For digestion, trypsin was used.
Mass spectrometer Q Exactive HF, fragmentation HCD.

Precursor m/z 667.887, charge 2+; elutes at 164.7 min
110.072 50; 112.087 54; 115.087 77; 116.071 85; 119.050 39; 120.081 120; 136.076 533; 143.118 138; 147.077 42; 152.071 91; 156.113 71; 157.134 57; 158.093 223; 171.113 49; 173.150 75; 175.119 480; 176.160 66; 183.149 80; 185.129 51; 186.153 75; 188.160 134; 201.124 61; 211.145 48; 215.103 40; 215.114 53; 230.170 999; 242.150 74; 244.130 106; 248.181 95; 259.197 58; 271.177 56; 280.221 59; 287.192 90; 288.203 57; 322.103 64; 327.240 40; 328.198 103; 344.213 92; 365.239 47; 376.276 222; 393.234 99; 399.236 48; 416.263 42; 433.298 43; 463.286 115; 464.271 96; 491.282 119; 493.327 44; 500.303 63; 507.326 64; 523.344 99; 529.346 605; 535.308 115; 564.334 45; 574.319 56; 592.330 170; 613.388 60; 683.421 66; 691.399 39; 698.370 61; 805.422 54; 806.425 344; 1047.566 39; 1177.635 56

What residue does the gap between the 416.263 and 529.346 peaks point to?
The peaks are 113.083 apart, matching leucine or isoleucine (L/I) with residue mass 113.084.

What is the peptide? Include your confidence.
[+229.1629]-GGFTVDLAGIR 0.99

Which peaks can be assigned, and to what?
175.119 is y1 +R; 288.203 is y2 +I; 416.263 is y4 +AG; 529.346 is y5 +L; 287.192 is b1 +[+229.1629]-G; 344.213 is b2 +G; 491.282 is b3 +F; 592.330 is b4 +T; 691.399 is b5 +V; 806.425 is b6 +D; 1047.566 is b9 +LAG; 158.093 is y1-NH3; 271.177 is y2-NH3; 328.198 is y3-NH3; 399.236 is y4-NH3; 574.319 is b4-H2O; 259.197 is a1; 463.286 is a3; 564.334 is a4; 242.150 is internal LAG; 112.087 is imm(R-NH3); 120.081 is imm(F); 230.170 is whole tag